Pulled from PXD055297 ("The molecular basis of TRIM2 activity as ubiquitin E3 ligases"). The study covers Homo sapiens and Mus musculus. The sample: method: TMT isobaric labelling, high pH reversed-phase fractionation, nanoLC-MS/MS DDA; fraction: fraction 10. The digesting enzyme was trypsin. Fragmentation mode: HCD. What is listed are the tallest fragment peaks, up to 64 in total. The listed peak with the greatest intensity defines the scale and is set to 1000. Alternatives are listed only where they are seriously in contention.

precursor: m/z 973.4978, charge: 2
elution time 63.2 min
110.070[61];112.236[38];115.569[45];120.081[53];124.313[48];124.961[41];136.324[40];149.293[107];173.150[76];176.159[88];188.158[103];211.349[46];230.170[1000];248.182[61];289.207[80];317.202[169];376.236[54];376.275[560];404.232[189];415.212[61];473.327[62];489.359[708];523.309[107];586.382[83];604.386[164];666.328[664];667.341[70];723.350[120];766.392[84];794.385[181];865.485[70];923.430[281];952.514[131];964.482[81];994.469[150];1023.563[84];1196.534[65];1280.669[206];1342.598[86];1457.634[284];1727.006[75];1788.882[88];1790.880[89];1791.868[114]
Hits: {"[TMT6plex]-SSFDGAEASNFDIK[TMT6plex]": "secure"}
PTMs: a TMT 6/10/11-plex tag on the N-terminus and a TMT 6/10/11-plex tag on K14
Calculated monoisotopic mass: 1944.9835 Da
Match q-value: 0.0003
Protein match: Serine/threonine-protein kinase MRCK beta (Cdc42bpb, Q7TT50)
Position in protein: 1310-1323
Observed mass: 1944.981 Da
Cleavage: one end was not made by the enzyme
Annotation: imm(F) (120.081), intact tag (230.170), a1 (289.207), b1 (317.202), a2 (376.236), y1 (376.275), b2 (404.232), y2 (489.359), a3 (523.309), y3 (604.386), b4 (666.328), b5 (723.350), a6 (766.392), b6 (794.385), b7 (923.430), b8 (994.469), y7 (1023.563), y10 (1280.669), b11 (1342.598), b12 (1457.634)